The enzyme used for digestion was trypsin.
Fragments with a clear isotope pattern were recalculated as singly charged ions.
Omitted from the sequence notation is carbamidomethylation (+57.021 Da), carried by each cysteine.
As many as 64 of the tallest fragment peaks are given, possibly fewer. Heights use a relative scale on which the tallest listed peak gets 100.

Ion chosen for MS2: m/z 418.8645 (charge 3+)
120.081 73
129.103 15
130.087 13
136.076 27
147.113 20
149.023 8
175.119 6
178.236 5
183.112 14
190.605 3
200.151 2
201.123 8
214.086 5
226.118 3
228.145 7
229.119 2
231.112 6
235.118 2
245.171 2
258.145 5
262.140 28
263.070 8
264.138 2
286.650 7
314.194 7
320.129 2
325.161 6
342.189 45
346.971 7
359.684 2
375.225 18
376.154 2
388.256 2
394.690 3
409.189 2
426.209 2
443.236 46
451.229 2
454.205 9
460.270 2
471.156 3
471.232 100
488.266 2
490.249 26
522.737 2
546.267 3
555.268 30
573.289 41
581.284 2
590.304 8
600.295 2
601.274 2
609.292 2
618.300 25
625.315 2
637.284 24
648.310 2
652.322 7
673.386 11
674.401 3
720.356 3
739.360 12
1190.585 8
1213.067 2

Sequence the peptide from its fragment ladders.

Neutral mass 1253.572 Da (precursor m/z 418.8645, 3+).

Start at 19.018 (water plus a proton) and follow the y series from the C-terminus:
y1 147.113: +128.095 = K
y2 262.140: +115.027 = D
y3 375.225: +113.085 = L/I
y4 490.249: +115.024 = D
y5 637.284: +147.035 = M(+15.99)
Whole peptide (MH+) minus the last y ion: 617.29 = a gap, left open

The b series goes from the N-terminus, and its starting value is a proton (1.007):
b2 228.145: +227.138 = maybe A + R, or L/I + N, or Q + V; order not shown
b3 342.189: +114.044 = N
b4 471.232: +129.043 = E
b5 618.300: +147.068 = F

Combined: <gap 227.138>NEFM[+15.9949]DLDK. These steps give only the mass of each gap. I and L are not distinguished.

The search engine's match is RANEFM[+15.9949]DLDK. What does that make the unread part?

Gap 227.138 -> RA (227.138)
Whole peptide: calculated 1253.571 Da, measured 1253.572.

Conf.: 99%
Peak annotations:
m/z 120.081: immonium F
m/z 129.103: y1-H2O
m/z 130.087: y1-NH3
m/z 147.113: y1
m/z 200.151: a2
m/z 201.123: int DL-CO
m/z 228.145: b2
m/z 229.119: int DL
m/z 262.140: y2
m/z 263.070: int M[+15.9949]D
m/z 314.194: a3
m/z 325.161: b3-NH3
m/z 342.189: b3
m/z 375.225: y3
m/z 376.154: int M[+15.9949]DL
m/z 443.236: a4
m/z 454.205: b4-NH3
m/z 471.232: b4
m/z 490.249: y4
m/z 573.289: y5-CH4SO
m/z 590.304: a5
m/z 600.295: b5-H2O
m/z 601.274: b5-NH3
m/z 618.300: b5
m/z 637.284: y5
m/z 720.356: y6-CH4SO